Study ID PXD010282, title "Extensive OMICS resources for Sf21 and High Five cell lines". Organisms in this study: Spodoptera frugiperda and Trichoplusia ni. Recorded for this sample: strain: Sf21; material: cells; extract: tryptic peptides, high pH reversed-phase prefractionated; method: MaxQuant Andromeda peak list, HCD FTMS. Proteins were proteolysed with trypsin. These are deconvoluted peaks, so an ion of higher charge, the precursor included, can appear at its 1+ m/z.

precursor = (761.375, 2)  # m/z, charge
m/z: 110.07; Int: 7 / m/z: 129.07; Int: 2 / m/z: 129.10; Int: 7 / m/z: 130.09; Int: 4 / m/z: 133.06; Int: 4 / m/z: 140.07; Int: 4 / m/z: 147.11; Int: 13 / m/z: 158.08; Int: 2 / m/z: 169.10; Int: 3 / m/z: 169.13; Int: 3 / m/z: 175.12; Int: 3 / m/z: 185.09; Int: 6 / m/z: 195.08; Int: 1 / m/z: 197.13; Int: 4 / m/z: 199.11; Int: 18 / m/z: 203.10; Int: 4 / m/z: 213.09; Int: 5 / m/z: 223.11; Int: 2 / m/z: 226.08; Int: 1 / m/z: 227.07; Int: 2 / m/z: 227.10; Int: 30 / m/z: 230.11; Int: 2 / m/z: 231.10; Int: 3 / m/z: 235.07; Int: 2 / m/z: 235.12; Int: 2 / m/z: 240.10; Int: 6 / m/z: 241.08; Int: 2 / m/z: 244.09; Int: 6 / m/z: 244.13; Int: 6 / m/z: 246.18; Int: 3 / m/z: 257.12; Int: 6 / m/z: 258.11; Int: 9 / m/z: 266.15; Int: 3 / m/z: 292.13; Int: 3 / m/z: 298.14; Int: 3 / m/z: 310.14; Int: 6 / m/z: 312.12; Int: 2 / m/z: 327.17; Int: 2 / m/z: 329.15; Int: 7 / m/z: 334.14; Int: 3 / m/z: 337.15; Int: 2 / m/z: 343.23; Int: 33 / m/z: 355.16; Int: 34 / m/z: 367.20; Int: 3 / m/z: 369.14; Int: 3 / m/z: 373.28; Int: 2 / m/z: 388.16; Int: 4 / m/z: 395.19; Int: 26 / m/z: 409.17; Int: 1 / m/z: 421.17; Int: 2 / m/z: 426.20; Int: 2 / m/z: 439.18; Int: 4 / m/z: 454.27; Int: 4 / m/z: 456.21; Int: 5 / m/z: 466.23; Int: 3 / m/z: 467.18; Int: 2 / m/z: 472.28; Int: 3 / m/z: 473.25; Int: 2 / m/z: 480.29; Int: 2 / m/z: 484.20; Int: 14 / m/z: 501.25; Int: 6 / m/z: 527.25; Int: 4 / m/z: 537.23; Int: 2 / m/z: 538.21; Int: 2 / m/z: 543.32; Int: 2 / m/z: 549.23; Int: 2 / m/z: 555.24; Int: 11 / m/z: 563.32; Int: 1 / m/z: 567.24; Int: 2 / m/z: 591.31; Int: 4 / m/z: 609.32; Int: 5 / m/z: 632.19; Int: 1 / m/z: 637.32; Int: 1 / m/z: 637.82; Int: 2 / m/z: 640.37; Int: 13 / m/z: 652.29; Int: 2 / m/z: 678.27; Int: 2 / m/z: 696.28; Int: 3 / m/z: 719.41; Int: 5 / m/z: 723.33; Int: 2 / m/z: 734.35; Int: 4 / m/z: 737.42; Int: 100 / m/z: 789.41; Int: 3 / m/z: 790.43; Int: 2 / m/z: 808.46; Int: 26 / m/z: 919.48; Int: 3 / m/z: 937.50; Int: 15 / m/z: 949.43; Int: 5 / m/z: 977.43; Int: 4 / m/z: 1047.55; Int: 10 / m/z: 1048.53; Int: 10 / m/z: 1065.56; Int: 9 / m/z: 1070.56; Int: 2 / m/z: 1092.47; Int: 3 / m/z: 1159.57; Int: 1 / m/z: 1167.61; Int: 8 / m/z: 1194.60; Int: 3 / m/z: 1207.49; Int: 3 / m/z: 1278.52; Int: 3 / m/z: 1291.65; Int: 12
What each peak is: 147.11 y1 | 246.18 y2 | 343.23 y3 | 472.28 y4 | 543.32 y5 | 640.37 y6 | 737.42 y7 | 808.46 y8 | 937.50 y9 | 1065.56 y10 | 1194.60 y11 | 1291.65 y12 | 231.10 b2 | 129.10 y1-H2O | 130.09 y1-NH3 | 454.27 y4-H2O | 719.41 y7-H2O | 919.48 y9-H2O | 1047.55 y10-H2O | 1048.53 y10-NH3 | 637.32 y12-H2O²⁺ | 637.82 y12-NH3²⁺ | 213.09 b2-H2O | 310.14 b3-H2O | 439.18 b4-H2O | 567.24 b5-H2O | 696.28 b6-H2O | 203.10 a2 | 169.10 AP internal | 169.13 PV-CO internal | 197.13 PV internal | 199.11 TP internal | 227.10 PE internal | 230.11 EQ-CO internal | 240.10 EQ-H2O internal | 258.11 EQ internal | 266.15 APP internal | 298.14 EAP internal | 329.15 QEA internal | 337.15 PEQ-H2O internal | 355.16 PEQ internal | 395.19 EAPP internal | 426.20 QEAP internal | 456.21 TPEQ internal | 484.20 PEQE internal | 555.24 PEQEA internal | 591.31 PPAEPV internal | 652.29 PEQEAP internal
Best candidate: ETPEQEAPPAEPVK (firm, 99%)
Mods: none
Elemental formula: C66H104N16O25
Theoretical neutral mass: 1520.7359 Da
Explained intensity: 76%
Bond coverage: 12 of 13